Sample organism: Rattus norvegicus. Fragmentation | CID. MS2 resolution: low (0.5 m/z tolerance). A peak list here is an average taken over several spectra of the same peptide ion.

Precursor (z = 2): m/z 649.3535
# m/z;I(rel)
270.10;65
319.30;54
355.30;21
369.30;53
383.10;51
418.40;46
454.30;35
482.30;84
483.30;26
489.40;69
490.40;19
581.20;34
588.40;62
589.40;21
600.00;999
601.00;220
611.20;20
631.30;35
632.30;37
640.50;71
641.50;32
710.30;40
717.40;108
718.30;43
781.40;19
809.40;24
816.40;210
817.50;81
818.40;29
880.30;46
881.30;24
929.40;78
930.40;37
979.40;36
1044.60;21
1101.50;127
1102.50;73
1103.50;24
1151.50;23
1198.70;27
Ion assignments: y3 +GDK (319.30); y4 +V (418.40); y5 +A (489.40); y6 +V (588.40); y7 +E (717.40); y8 +V (816.40); y10 +DI (1044.60); y11 +G (1101.50); y12 +P (1198.70); y12^2 (600.00); b4 (369.30); b5 +I (482.30); b6 +V (581.20); b7 +E (710.30); b8 +V (809.40); b9 +A (880.30); b10 +V (979.40); b12 +GD (1151.50); a5 (454.30); a8 (781.40); prec-18^2 (640.50); b5 isotope (483.30); y5 isotope (490.40); y6 isotope (589.40); y7 isotope (718.30); y8 isotope (817.50); b9 isotope (881.30); y11 isotope (1102.50)
Peptide candidates:
1. VPGDIVEVAVGDK [99%]
Theoretical neutral mass: 1296.6925 Da
Bond coverage: 11 of 12